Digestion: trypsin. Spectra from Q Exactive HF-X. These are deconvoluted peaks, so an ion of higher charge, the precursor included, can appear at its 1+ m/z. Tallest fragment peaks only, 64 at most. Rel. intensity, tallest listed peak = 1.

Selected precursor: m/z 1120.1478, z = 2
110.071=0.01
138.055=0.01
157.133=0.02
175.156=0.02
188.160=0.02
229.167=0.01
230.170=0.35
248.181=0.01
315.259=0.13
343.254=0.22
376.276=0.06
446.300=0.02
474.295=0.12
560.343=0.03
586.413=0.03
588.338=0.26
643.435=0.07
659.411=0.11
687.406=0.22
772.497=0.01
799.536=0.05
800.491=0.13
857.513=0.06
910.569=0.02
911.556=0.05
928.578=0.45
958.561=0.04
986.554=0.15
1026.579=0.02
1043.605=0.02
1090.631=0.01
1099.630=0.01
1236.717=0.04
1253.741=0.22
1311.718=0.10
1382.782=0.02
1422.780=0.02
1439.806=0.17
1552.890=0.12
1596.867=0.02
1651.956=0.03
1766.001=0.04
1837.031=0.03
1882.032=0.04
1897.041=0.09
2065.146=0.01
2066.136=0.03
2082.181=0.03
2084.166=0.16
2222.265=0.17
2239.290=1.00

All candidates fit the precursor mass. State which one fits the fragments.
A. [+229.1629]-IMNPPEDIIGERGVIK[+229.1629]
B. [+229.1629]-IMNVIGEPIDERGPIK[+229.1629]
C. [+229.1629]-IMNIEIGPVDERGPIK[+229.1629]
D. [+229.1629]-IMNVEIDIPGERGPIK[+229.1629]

The answer is B. Matched b and y ions per candidate: 7 for A, 22 for B, 14 for C and 15 for D.

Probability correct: 0.99
Fragment annotation: [(2239.290, "parent"), (928.578, "y6"), (230.170, "intact tag"), (588.338, "b3"), (343.254, "b1"), (1253.741, "y9"), (687.406, "b4"), (1439.806, "y11"), (986.554, "b7"), (800.491, "b5"), (315.259, "a1"), (474.295, "b2"), (1552.890, "y12"), (659.411, "a4"), (1311.718, "b10"), (1897.041, "y15"), (643.435, "y4"), (376.276, "y1"), (857.513, "b6"), (799.536, "y5"), (911.556, "y6-NH3"), (1236.717, "y9-NH3"), (1766.001, "y14"), (958.561, "a7"), (560.343, "a3"), (1651.956, "y13"), (586.413, "y3"), (1382.782, "y10"), (1026.579, "y7-NH3"), (1043.605, "y7"), (446.300, "a2"), (910.569, "y6-H2O"), (1422.780, "y11-NH3"), (1596.867, "b12"), (772.497, "a5")]